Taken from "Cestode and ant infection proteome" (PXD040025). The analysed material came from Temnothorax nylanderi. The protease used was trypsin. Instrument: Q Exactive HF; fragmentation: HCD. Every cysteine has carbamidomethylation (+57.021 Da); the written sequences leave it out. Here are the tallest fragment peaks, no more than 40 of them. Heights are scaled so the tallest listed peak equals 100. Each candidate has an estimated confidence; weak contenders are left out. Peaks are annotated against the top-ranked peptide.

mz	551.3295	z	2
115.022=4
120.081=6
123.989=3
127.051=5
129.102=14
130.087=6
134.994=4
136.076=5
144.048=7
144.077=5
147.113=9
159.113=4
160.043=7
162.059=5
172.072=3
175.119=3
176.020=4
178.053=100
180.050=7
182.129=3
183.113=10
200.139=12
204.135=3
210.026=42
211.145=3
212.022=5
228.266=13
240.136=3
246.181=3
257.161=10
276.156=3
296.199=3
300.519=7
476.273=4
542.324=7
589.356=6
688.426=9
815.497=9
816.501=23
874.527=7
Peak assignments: [(147.113, "y1"), (276.156, "y2"), (476.273, "y4"), (589.356, "y5"), (688.426, "y6"), (874.527, "y8"), (129.102, "y1-18"), (130.087, "y1-17"), (200.139, "a2"), (542.324, "p-18(2+)")]
Sequence: QVSVVLTVEK
P(correct): 0.99
Modifications: none | Monoisotopic mass: 1100.6441 Da | Precursor mass error: +0.3 ppm | Share of listed intensity explained: 20% | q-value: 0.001 | Order not shown by the fragments: Q1-V2, S3-V4, T7-V8